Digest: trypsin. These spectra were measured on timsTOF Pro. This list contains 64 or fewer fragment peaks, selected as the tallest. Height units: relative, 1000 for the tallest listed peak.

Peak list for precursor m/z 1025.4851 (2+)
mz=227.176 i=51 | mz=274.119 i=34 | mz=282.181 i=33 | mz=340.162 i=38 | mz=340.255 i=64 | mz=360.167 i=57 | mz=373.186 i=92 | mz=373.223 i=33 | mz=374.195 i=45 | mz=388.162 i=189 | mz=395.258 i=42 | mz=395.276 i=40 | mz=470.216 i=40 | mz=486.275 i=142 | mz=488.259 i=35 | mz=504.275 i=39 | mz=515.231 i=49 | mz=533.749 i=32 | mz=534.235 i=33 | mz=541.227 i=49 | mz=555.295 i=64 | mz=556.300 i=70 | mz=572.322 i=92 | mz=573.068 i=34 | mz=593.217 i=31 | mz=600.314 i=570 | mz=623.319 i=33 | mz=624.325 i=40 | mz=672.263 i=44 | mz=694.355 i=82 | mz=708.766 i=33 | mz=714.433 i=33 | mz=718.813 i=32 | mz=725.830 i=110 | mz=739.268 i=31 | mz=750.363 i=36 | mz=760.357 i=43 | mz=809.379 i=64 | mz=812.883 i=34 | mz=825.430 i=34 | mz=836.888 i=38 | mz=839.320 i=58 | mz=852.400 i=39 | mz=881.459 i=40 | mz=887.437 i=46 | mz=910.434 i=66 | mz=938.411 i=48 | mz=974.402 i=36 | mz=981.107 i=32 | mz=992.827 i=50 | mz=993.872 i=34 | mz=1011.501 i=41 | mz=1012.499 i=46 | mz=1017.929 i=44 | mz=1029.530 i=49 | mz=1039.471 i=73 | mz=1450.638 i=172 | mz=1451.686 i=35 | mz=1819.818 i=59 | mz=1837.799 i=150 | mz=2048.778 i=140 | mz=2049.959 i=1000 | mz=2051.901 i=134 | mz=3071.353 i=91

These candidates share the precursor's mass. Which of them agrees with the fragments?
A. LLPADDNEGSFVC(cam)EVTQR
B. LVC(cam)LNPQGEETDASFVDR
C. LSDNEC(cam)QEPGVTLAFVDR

Answer B: LVC(cam)LNPQGEETDASFVDR. Matched fragment ions of the b and y series: 2 for A, 13 for B and 0 for C.

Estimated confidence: near certain
Peak identities:
- 340.16: internal NPQ
- 373.19: b3
- 486.28: b4
- 541.23: internal PQGEE
- 572.32: a5
- 600.31: b5
- 623.32: y5
- 694.36: y6
- 725.83: y13²⁺
- 809.38: y7
- 825.43: b7
- 910.43: y8
- 1011.50: b9
- 1012.50: b9 M+1
- 1039.47: y9
- 1450.64: y13
- 1819.82: y16-H2O
- 1837.80: y16
- 2049.96: precursor